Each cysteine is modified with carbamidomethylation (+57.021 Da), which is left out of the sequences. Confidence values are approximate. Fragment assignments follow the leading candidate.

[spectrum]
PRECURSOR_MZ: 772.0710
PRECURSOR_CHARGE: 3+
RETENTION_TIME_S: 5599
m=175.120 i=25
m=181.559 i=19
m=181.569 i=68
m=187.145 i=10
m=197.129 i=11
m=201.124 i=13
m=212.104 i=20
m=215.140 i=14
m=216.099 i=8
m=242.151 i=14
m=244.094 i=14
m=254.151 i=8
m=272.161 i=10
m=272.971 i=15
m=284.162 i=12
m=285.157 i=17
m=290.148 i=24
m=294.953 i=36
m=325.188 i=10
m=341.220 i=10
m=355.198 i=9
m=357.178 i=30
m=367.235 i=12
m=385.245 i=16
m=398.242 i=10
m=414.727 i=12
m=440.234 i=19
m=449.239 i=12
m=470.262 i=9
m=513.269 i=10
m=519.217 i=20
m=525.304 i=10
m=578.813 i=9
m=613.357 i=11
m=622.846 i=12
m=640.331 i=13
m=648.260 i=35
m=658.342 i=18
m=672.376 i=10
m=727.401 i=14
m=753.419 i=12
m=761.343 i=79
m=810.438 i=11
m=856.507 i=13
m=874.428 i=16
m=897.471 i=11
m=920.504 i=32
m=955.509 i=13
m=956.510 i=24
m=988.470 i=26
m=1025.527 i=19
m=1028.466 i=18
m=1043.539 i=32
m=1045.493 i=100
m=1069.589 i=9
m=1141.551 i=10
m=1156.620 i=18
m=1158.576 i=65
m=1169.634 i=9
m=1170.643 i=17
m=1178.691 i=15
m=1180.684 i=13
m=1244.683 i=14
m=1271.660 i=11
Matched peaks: 175.120 -> y1 | 290.148 -> y2 | 519.217 -> y4 | 648.260 -> y5 | 761.343 -> y6 | 874.428 -> y7 | 988.470 -> y8 | 1045.493 -> y9 | 1158.576 -> y10 | 1271.660 -> y11 | 272.161 -> b2 | 385.245 -> b3 | 613.357 -> b5 | 727.401 -> b6 | 414.727 -> b7++ | 1043.539 -> b9 | 1156.620 -> b10 | 578.813 -> b10++ | 955.509 -> b17++ | 1028.466 -> y9-NH3 | 1141.551 -> y10-NH3 | 254.151 -> b2-H2O | 367.235 -> b3-H2O | 355.198 -> b6-H2O++ | 810.438 -> b7-H2O | 897.471 -> b8-H2O | 449.239 -> b8-H2O++ | 1025.527 -> b9-H2O | 513.269 -> b9-H2O++ | 187.145 -> internal-TL-CO | 197.129 -> internal-TL-H2O | 215.140 -> internal-TL | 216.099 -> internal-NT | 242.151 -> internal-QI | 244.094 -> internal-EN | 285.157 -> internal-IGN | 341.220 -> internal-NIL | 357.178 -> internal-LEN | 398.242 -> internal-IIGN | 470.262 -> internal-NILE
First choice: K[Acetyl]TLLDNTSQIIGNILENDDR (good, 85%); [Acetyl]-KTLLDNTSQIIGNILENDDR (speculative, 10%)
The site of the modification is ambiguous.
Mods: acetylation on K1; Chemical formula: C97H164N28O37; Mass error: +4.3 ppm; Backbone bonds with an ion: 16 of 19; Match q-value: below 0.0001; Measured neutral mass: 2313.191 Da; Residues the ladder does not order: K1-T2, L4-D5, S8-Q9

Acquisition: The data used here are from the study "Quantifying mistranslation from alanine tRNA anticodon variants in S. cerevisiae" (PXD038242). Sample source (organism): Saccharomyces cerevisiae. The sample: material: cells; medium: medium lacking leucine and uracil. The digest was prepared with trypsin. The instrument was Orbitrap Eclipse, and the fragmentation method was HCD.